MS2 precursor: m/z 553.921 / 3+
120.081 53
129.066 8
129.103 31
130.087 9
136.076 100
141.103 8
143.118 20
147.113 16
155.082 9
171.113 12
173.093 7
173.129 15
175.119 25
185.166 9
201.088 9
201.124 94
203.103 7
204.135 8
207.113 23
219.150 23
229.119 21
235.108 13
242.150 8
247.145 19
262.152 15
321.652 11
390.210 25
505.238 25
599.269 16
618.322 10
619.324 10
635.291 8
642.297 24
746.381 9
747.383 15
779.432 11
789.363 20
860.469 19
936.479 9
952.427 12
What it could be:
  DIYASGTYFHDGSAR (confident)
Elemental formula: C73H102N20O25
Matched intensity: 59%
Cleavages seen: 8 of 14
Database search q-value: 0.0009
Fragment annotation: 120.081 [imm(F)] | 136.076 [imm(Y)] | 175.119 [y_1] | 201.124 [a_2] | 207.113 [int(YA-CO)] | 229.119 [b_2] | 235.108 [int(YA)] | 321.652 [y_6++] | 390.210 [y_4] | 505.238 [y_5] | 599.269 [y_11++] | 642.297 [y_6] | 789.363 [y_7] | 952.427 [y_8]

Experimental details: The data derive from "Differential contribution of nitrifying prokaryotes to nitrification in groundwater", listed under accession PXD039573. Sample details: material: groundwater filter biomass (0.2 µm); setting: karstic carbonate rock aquifer groundwater; extract: phenol-chloroform protein extract, in-gel tryptic digest. Proteolytic enzyme: trypsin. Fragmentation was carried out by HCD, with Q Exactive HF as the instrument.